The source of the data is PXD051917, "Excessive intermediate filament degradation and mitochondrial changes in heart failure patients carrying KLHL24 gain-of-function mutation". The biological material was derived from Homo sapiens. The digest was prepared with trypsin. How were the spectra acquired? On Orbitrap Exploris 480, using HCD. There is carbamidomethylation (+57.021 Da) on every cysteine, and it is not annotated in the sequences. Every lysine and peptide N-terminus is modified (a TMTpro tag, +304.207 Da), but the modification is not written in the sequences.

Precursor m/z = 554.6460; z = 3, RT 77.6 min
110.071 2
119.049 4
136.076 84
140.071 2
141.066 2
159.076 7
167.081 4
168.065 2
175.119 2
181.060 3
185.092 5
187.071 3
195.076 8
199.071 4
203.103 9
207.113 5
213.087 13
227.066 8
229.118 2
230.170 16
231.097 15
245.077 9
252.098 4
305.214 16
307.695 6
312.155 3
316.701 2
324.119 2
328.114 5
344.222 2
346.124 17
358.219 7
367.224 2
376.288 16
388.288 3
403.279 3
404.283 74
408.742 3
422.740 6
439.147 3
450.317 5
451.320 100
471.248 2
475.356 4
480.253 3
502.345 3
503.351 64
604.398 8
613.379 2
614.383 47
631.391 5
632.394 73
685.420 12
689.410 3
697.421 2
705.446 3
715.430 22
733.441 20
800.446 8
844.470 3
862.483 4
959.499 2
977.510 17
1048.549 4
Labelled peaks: y1 +K 451.320 | y2 +Y 614.383 | y2++ 307.695 | y3 +A 685.420 | y4 +D 800.446 | b1 +V 404.283 | b2 +V 503.351 | b3 +E 632.394 | b4 +T 733.441 | b5 +E 862.483 | b6 +D 977.510 | b7 +A 1048.549 | b4-H2O 715.430 | b5-H2O 844.470 | b6-H2O 959.499 | a1 376.288 | a2 475.356 | a3 604.398 | a4 705.446 | internal DA-CO 159.076 | internal DA 187.071 | internal ET-CO 203.103 | internal ET-H2O 213.087 | internal ED-H2O 227.066 | internal VE 229.118 | internal ET 231.097 | internal ED 245.077 | internal TED-H2O 328.114 | internal TED 346.124 | immonium Y 136.076 | whole tag 305.214
Peptide: VVETEDAYK (confidence 0.99)
Calculated mass: 1660.9169 Da
Precursor error: -0.4 ppm
Share of listed intensity explained: 85%
Bonds covered: 8 of 8
Source protein: Ras-related protein Rab-35 (RAB35, Q15286)
Species: Homo sapiens
Measured neutral mass: 1660.916 Da
Residues the ladder does not order: none